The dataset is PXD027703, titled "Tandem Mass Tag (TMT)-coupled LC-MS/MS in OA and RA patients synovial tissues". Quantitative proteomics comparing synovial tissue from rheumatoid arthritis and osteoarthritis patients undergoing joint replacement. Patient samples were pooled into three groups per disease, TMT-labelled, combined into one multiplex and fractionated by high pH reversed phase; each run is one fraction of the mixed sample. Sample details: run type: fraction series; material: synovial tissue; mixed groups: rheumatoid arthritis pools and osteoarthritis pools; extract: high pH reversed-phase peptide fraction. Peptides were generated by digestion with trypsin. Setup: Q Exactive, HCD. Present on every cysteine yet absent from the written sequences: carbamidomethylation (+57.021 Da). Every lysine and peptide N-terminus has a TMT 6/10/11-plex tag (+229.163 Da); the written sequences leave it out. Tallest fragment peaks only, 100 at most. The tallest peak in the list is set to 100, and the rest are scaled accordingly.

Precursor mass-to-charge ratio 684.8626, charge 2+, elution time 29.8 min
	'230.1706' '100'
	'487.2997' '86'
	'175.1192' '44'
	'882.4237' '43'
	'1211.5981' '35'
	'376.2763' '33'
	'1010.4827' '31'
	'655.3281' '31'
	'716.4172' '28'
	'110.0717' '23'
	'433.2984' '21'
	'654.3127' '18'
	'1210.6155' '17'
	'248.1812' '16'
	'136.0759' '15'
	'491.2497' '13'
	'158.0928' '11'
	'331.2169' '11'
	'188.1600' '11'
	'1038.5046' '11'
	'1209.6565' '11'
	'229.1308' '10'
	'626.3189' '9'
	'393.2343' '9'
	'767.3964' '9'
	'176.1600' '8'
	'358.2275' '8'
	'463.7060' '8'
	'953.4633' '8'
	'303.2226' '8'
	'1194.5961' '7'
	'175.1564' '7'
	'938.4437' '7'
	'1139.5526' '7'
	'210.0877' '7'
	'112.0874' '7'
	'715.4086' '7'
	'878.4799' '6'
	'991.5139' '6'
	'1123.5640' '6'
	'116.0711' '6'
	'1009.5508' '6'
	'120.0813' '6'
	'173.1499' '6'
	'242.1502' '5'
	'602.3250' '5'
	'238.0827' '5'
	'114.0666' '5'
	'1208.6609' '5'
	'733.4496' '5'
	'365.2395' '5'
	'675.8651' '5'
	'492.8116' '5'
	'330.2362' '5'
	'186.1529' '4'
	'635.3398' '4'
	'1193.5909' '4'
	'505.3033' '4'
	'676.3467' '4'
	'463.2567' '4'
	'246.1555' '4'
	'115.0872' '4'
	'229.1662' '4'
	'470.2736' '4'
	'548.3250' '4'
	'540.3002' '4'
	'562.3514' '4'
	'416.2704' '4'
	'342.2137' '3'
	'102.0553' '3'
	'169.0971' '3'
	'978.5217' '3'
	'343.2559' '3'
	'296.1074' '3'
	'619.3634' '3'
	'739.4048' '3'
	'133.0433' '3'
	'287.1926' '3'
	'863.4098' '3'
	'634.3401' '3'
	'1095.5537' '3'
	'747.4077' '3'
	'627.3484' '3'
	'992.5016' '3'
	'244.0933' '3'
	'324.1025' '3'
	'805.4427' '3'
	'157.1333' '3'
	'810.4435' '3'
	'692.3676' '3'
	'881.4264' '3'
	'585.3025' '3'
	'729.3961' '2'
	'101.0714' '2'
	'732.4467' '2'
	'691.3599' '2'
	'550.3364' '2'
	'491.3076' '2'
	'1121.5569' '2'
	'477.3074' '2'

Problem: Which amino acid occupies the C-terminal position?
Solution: The residue is arginine (R).

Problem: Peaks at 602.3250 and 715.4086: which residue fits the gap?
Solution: A residue mass of 113.0841, that of leucine or isoleucine (L/I), matches the observed gap of 113.0836.

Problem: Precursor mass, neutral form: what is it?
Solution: 1367.711 Da, found by subtracting 1.00728 from the m/z and multiplying the difference by 2.

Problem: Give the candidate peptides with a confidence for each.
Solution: TCYLDAGLAR, high

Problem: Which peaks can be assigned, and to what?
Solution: y1 (175.12) | y2 (246.16) | y5 (487.30) | y6 (602.33) | y7 (715.41) | y8 (878.48) | y9 (1038.50) | b1 (331.22) | b2 (491.25) | b3 (654.31) | b4 (767.40) | b5 (882.42) | b6 (953.46) | b7 (1010.48) | b8 (1123.56) | b9 (1194.60) | y1-NH3 (158.09) | y2-NH3 (229.13) | y3-NH3 (342.21) | y5-NH3 (470.27) | y6-NH3 (585.30) | a1 (303.22) | a2 (463.26) | a3 (626.32) | a4 (739.40) | parent-NH3 2+ (676.35) | int. AGL (242.15) | int. DAG (244.09) | immonium R-NH3 (112.09) | immonium C(cam) (133.04) | immonium Y (136.08) | intact tag (230.17)

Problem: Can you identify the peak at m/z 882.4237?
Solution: The peak at m/z 882.4237 comes from b5, that is, the first 5 residues (TCYLD), charge 1+.